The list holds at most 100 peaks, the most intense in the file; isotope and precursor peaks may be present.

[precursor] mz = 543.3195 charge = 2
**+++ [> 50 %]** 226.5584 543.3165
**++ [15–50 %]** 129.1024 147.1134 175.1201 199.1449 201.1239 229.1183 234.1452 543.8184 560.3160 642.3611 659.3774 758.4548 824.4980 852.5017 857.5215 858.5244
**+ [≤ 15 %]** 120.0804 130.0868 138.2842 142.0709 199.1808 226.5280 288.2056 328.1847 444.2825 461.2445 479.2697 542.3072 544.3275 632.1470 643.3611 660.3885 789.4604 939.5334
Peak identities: 175.12 (y1+), 199.14 (int VV), 201.12 (a2+), 229.12 (b2+), 328.18 (b3+), 461.24 (y4+), 543.32 (precursor++), 543.82 (precursor++ 13C), 560.32 (y5+), 642.36 (y6-NH3+), 643.36 (y6-NH3+ 13C), 659.38 (y6+), 758.45 (y7+), 857.52 (y8+), 858.52 (y8+ 13C)
Proposed peptides:
1. EVVVVVTGQR [99%]
Modified residues: none
Calculated monoisotopic mass: 1084.6241 Da
Precursor error: +0.4 ppm
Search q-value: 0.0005
Source protein: Glucosamine-6-phosphate isomerase (FOMPIDRAFT_1031964, S8E2D5)
Residues: 198-207
Observed mass: 1084.624 Da

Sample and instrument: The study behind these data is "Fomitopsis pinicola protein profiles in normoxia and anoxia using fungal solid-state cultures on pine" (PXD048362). Organism(s): Fomitopsis pinicola. Proteolysis: trypsin. The measurements were made on Orbitrap Exploris 480.